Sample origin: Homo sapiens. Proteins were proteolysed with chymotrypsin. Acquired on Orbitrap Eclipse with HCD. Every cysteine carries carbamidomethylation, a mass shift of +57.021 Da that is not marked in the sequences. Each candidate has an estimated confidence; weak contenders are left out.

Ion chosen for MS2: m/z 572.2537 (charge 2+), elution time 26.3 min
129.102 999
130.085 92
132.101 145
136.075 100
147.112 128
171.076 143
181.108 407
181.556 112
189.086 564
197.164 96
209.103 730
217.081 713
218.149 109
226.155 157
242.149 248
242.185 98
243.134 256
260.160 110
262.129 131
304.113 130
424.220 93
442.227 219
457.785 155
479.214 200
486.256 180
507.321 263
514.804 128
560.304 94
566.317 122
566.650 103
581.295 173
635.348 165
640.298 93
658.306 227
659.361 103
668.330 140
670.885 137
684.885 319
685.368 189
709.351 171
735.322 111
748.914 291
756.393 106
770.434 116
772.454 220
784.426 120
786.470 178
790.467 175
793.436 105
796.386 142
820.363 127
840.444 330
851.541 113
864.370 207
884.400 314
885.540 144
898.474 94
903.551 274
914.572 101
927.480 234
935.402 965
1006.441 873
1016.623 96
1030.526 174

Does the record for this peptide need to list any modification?
The answer is no.

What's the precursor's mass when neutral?
(m/z − 1.00728) × 2 = 1142.493 Da.

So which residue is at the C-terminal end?
W, that is, tryptophan.

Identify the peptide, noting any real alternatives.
{"HAAEVCRDW": 0.98}

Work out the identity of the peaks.
935.402	y7
1006.441	y8
209.103	b2
181.108	a2
864.370	y6
262.129	b3-H2O
735.322	y5

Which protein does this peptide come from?
F-box only protein 41 (FBXO41, Q8TF61), residues 571 to 579.

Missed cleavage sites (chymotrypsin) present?
The peptide contains none.

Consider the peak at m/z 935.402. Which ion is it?
Ion y7 is the peak at m/z 935.402: the last 7 residues (AEVCRDW), charge 1+.